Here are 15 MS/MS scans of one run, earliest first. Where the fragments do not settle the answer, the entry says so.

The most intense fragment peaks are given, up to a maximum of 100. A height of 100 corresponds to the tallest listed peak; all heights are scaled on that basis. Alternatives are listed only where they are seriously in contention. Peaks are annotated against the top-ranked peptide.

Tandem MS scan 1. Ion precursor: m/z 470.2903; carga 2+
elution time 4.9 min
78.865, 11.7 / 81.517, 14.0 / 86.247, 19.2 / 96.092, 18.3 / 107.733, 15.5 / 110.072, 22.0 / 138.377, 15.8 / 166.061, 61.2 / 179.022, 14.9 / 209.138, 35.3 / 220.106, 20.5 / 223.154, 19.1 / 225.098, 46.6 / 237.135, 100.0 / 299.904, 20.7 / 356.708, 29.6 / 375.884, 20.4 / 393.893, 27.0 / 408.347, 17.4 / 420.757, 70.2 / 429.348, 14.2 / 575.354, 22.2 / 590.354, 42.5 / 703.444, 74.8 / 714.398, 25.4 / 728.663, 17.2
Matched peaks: 590.354 y5 | 703.444 y6 | 420.757 y7++ | 237.135 b2 | 209.138 a2 | 110.072 imm(H)
Proposed sequence: VHLSTVRK
Match confidence: fairly confident
Mods: none
Chemical formula: C41H74N14O11
Error: -0.1 ppm
Cleavages seen: 3 of 7
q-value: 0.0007
Protein's organism: Aspergillus brasiliensis
Observed mass: 938.566 Da

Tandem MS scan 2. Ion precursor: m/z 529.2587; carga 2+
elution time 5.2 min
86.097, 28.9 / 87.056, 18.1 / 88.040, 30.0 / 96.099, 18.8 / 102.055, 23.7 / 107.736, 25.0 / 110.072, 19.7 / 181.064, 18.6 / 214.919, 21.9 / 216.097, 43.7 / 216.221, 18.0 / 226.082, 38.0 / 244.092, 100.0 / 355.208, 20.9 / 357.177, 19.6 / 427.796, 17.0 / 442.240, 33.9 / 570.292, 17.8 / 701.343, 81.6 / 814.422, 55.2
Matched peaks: 355.208 y3 | 442.240 y4 | 570.292 y5 | 701.343 y6 | 814.422 y7 | 244.092 b2 | 357.177 b3 | 226.082 b2-H2O | 87.056 a1 | 216.097 a2 | 86.097 imm(L/I) | 102.055 imm(E) | 110.072 imm(H)
Proposed sequence: NEIMQSHAK
Match confidence: confident
Mods: none
Chemical formula: C43H72N14O15S
Error: +0.6 ppm
Cleavages seen: 5 of 8
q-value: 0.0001
Protein's organism: Aspergillus brasiliensis
Observed mass: 1056.503 Da

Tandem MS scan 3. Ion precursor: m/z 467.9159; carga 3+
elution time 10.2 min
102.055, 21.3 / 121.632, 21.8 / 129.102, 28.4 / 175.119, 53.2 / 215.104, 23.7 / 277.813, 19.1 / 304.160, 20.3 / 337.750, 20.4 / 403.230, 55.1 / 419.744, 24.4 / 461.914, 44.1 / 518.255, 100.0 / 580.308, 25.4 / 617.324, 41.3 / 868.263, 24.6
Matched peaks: 175.119 y1 | 304.160 y2 | 403.230 y3 | 518.255 y4 | 617.324 y5 | 580.308 y9++ | 102.055 a1 | 461.914 p-H2O+++ | 215.104 VD internal
Proposed sequence: EIRKEEVDVER
Match confidence: confident
Mods: none
Chemical formula: C58H100N18O22
Error: -0.1 ppm
Cleavages seen: 6 of 10
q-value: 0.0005
Protein's organism: Aspergillus brasiliensis
Observed mass: 1400.726 Da

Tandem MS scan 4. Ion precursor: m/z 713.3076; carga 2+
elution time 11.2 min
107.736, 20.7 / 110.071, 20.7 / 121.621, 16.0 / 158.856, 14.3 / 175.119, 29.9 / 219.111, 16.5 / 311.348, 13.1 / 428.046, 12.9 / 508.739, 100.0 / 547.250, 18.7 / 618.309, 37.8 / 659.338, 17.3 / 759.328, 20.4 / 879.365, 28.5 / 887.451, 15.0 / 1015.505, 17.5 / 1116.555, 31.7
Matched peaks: 175.119 y1 | 547.250 y4 | 759.328 y6 | 508.739 y8++ | 879.365 b7
Proposed sequence: YMDTRPDEQDR
Match confidence: fairly confident
Mods: none
Chemical formula: C57H88N18O23S
Error: +1.1 ppm
Cleavages seen: 4 of 10
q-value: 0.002
Protein's organism: Aspergillus brasiliensis
Observed mass: 1424.601 Da

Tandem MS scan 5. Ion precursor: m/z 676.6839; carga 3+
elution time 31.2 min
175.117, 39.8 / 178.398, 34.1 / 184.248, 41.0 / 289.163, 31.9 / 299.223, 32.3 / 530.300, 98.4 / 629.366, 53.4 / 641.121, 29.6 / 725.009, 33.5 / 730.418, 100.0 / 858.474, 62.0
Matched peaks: 175.117 y1 | 289.163 y2 | 530.300 y4 | 629.366 y5 | 730.418 y6 | 858.474 y7
Proposed sequence: LKAEAEEAAEQQTVQLNR
Match confidence: fairly confident
Mods: none
Chemical formula: C84H142N26O32
Error: +0.8 ppm
Cleavages seen: 6 of 17
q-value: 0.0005
Protein's organism: Aspergillus brasiliensis
Observed mass: 2027.030 Da

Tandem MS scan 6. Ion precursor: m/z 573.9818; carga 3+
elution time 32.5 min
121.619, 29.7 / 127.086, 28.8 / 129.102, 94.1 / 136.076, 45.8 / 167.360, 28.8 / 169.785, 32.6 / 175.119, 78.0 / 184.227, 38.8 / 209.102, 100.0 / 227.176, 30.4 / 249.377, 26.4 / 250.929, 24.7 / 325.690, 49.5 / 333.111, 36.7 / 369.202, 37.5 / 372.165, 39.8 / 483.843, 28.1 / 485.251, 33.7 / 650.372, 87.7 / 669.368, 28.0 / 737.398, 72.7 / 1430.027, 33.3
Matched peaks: 175.119 y1 | 650.372 y6 | 325.690 y6++ | 737.398 y7 | 369.202 y7++ | 209.102 b2 | 372.165 b3 | 485.251 b4 | 669.368 b6 | 227.176 LL internal | 136.076 imm(Y)
Proposed sequence: AHYLLAASGVSPGHALR
Match confidence: fairly confident
Mods: none
Chemical formula: C77H122N24O21
Error: +1.1 ppm
Cleavages seen: 7 of 16
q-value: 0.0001
Protein's organism: Aspergillus brasiliensis
Observed mass: 1718.924 Da

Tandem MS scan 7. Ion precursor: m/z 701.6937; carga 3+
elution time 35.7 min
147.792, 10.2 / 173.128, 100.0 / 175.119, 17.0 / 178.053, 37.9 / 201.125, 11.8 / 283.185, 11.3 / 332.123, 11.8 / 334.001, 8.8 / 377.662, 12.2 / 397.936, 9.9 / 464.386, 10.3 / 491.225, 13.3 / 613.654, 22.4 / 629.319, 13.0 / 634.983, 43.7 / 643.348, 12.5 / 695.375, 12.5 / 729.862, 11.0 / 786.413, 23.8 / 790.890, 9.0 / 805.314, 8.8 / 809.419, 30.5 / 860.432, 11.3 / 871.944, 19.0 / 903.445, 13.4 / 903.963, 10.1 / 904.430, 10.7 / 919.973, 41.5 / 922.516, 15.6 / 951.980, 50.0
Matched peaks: 175.119 y1 | 695.375 y5 | 809.419 y6 | 922.516 y7 | 729.862 y12++ | 786.413 y13++ | 903.445 y15++ | 951.980 y16++ | 634.983 y16+++ | 201.125 b2 | 919.973 y16-CH4SO++ | 173.128 a2 | 332.123 PSM(ox) internal
Proposed sequence: SLPSM(ox)LGHDVQINTQYKR
Match confidence: fairly confident
Mods: oxidation on M5
Chemical formula: C90H147N27O29S
Error: +0.7 ppm
Cleavages seen: 8 of 17
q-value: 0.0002
Protein's organism: Aspergillus brasiliensis
Observed mass: 2102.059 Da

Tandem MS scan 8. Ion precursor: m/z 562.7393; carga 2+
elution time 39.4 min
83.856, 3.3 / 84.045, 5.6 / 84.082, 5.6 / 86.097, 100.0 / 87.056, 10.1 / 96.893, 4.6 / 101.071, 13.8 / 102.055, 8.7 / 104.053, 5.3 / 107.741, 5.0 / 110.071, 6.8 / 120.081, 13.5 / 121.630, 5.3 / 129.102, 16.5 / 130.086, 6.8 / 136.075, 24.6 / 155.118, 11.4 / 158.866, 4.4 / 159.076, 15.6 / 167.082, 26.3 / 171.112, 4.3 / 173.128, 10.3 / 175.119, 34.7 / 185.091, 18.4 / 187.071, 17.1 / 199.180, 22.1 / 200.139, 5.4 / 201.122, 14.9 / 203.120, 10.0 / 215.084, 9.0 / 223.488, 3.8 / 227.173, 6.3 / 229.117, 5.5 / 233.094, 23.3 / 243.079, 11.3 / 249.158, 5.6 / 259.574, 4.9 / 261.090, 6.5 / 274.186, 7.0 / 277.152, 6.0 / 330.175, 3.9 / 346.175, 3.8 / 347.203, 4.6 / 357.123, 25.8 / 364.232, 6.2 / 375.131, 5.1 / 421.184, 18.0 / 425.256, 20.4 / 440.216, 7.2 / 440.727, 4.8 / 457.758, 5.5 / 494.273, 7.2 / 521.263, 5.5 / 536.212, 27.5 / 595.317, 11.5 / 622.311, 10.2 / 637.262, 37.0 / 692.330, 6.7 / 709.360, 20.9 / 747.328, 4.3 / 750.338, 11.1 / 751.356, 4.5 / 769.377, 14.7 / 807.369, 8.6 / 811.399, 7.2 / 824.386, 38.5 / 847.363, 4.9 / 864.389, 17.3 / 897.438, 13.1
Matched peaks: 175.119 y1 | 421.184 y3 | 536.212 y4 | 637.262 y5 | 750.338 y6 | 864.389 y7 | 261.090 b2 | 375.131 b3 | 847.363 y7-NH3 | 243.079 b2-H2O | 357.123 b3-H2O | 102.055 a1 | 233.094 a2 | 84.045 imm(E-H2O) | 86.097 imm(L/I) | 87.056 imm(N) | 104.053 imm(M)
Proposed sequence: EMNLTDMDR
Match confidence: confident
Mods: none
Chemical formula: C43H73N13O18S2
Error: +0.2 ppm
Cleavages seen: 6 of 8
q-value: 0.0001
Protein's organism: Aspergillus brasiliensis
Observed mass: 1123.464 Da

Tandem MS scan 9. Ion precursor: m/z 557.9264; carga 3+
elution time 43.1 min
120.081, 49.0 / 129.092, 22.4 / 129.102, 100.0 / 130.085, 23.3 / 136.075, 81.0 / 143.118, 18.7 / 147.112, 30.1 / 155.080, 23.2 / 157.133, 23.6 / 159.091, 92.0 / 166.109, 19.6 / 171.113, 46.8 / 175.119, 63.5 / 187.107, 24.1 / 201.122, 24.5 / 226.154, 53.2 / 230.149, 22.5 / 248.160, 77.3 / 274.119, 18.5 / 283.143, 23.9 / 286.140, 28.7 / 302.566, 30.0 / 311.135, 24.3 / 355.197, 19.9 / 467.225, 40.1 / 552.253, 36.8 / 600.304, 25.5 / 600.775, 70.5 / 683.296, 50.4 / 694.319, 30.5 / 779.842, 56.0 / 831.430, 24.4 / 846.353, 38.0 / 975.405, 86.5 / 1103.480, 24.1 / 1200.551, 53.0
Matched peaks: 175.119 y1 | 467.225 y3 | 683.296 y5 | 846.353 y6 | 975.405 y7 | 552.253 y8++ | 1200.551 y9 | 600.775 y9++ | 779.842 y12++ | 171.113 b2 | 286.140 b3 | 143.118 a2 | 226.154 PK internal | 355.197 PKE internal | 136.075 imm(Y) | 159.091 imm(W)
Proposed sequence: LGDWPKEYSEYER
Match confidence: confident
Mods: none
Chemical formula: C76H106N18O25
Error: -0.2 ppm
Cleavages seen: 10 of 12
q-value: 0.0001
Protein's organism: Aspergillus brasiliensis
Observed mass: 1670.757 Da

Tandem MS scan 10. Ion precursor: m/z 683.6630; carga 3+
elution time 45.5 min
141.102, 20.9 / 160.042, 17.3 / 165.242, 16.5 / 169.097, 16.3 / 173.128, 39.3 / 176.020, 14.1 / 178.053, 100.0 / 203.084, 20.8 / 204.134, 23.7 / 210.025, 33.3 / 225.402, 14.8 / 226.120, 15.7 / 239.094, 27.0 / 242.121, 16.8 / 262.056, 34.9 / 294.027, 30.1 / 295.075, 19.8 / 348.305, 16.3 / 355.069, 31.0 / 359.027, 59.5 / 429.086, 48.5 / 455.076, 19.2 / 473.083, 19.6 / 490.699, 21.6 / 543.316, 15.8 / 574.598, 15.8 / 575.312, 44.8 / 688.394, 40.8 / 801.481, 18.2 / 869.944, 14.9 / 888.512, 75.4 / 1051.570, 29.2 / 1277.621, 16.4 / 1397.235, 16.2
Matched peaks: 204.134 y2 | 575.312 y5 | 688.394 y6 | 801.481 y7 | 888.512 y8 | 1051.570 y9 | 295.075 b2
Proposed sequence: M(ox)M(ox)QGFGVNTYSLINKEGK
Match confidence: fairly confident
Mods: oxidation on M1 and oxidation on M2
Chemical formula: C88H141N23O29S2
Error: -1.7 ppm
Cleavages seen: 7 of 17
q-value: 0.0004
Protein's organism: Aspergillus brasiliensis
Observed mass: 2047.967 Da

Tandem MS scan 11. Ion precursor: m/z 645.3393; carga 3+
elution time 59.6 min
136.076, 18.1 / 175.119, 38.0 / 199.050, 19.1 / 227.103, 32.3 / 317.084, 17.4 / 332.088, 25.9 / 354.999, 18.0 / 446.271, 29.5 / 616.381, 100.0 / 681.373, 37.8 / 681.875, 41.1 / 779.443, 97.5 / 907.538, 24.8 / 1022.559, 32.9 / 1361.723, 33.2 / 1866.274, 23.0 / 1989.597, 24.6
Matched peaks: 175.119 y1 | 616.381 y5 | 1361.723 y11 | 681.373 y11++ | 681.875 y11++ 13C
Proposed sequence: (pyro)-QNISFRFFSAHLAKER
Match confidence: tentative
Observed mass: 1932.996 Da

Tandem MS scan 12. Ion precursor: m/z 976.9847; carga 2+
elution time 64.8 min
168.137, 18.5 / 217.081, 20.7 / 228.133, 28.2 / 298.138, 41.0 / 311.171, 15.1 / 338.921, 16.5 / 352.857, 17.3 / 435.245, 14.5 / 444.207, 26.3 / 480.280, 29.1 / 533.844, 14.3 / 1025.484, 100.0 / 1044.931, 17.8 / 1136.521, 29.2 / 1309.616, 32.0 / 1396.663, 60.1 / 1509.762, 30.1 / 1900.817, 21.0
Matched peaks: 480.280 y4 | 1025.484 y9 | 1396.663 y13 | 1509.762 y14 | 217.081 b2 | 444.207 b4 | 1136.521 y10-NH3 | 298.138 b3-H2O | 228.133 VQ internal
Proposed sequence: DTVQLSGVQPMTTDYGIK
Match confidence: fairly confident
Mods: none
Chemical formula: C84H137N21O30S
Error: -0.6 ppm
Cleavages seen: 5 of 17
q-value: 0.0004
Protein's organism: Aspergillus brasiliensis
Observed mass: 1951.955 Da

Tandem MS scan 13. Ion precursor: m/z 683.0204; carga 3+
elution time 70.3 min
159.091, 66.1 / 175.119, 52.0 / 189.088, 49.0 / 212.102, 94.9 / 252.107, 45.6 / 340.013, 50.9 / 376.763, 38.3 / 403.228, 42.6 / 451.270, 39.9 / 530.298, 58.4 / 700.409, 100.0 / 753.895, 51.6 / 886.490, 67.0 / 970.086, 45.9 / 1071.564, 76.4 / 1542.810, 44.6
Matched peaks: 175.119 y1 | 530.298 y5 | 700.409 y7 | 886.490 y8 | 1071.564 y10 | 753.895 y14++ | 189.088 a2 | 212.102 PN internal | 252.107 NH internal | 159.091 imm(W)
Proposed sequence: TDPNLANHLANWGINLAGR
Match confidence: fairly confident
Mods: none
Chemical formula: C89H139N29O27
Error: -0.1 ppm
Cleavages seen: 6 of 18
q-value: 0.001
Protein's organism: Aspergillus brasiliensis
Observed mass: 2046.039 Da

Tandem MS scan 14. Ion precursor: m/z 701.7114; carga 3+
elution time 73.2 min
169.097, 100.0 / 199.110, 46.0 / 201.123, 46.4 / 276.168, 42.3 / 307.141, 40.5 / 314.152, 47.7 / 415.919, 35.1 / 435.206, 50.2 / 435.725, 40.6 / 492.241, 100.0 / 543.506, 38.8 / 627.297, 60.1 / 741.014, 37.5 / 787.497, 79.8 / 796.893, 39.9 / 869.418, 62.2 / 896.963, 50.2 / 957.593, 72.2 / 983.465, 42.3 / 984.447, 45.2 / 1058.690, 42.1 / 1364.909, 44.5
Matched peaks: 957.593 y9 | 627.297 b5 | 314.152 b5++ | 869.418 b7 | 983.465 b8 | 492.241 b8++
Proposed sequence: ADRHFIENYGLSIIDIVK
Match confidence: fairly confident
Mods: none
Chemical formula: C96H151N25O28
Error: -1.7 ppm
Cleavages seen: 4 of 17
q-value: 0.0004
Protein's organism: Aspergillus brasiliensis
Observed mass: 2102.112 Da

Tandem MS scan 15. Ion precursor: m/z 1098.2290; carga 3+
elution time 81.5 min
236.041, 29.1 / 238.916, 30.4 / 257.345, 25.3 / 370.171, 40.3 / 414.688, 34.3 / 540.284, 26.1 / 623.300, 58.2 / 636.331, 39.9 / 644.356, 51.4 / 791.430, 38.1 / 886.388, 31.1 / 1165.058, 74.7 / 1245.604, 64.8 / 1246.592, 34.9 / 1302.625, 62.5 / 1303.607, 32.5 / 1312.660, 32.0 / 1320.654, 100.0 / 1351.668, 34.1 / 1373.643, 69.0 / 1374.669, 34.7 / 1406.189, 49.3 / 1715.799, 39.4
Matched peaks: 644.356 y6 | 791.430 y7 | 1245.604 y11 | 623.300 y11++ | 1302.625 y12 | 1373.643 y13 | 1715.799 y16 | 1165.058 y22++ | 1320.654 y25++ | 370.171 b4 | 540.284 b6 | 636.331 b7-NH3
Proposed sequence: SPANLGLPTLPSSDKVNIDAGPPMEFPAPFGR
Match confidence: fairly confident
Mods: none
Chemical formula: C148H230N38O45S
Error: +1.6 ppm
Cleavages seen: 10 of 31
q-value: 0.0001
Protein's organism: Aspergillus brasiliensis
Observed mass: 3291.665 Da

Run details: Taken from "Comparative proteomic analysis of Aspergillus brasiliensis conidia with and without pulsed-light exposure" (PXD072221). Sample organism: Aspergillus brasiliensis CBS 101740. Cleaved with trypsin. Instrument used: Q Exactive HF.